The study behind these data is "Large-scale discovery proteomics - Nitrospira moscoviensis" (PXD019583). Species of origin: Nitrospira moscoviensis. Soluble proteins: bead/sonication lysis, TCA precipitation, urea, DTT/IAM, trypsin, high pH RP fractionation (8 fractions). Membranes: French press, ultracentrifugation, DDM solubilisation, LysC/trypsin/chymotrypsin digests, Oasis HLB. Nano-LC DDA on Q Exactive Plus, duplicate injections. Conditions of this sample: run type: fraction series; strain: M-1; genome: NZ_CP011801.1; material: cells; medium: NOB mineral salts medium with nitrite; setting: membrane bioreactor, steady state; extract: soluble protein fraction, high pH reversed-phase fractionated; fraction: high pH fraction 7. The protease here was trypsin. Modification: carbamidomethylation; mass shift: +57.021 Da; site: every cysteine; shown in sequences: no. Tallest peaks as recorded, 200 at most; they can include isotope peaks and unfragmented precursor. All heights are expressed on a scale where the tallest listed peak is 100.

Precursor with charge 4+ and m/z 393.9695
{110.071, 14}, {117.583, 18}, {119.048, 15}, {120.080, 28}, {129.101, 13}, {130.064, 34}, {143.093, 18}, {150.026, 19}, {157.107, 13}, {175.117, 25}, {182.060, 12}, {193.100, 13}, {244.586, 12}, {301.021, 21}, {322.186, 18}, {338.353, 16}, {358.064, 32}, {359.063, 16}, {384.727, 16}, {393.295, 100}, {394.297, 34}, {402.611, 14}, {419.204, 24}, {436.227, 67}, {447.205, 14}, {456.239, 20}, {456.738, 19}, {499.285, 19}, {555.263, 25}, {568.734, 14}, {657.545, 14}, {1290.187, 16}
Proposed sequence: RPWDKIDIINFR, 60%; or RPWDKLDIINFR, 30%
The sequence fits with Ile and with Leu.
Observed mass: 1571.849 Da
Assigned peaks, taking the likeliest candidate: y1 = 175.117, y2 = 322.186, y3 = 436.227, b4 = 555.263, b7 2+ = 456.239, y1-H2O = 157.107, y3-NH3 = 419.204, F immonium = 120.080, b7 2+ M+1 = 456.738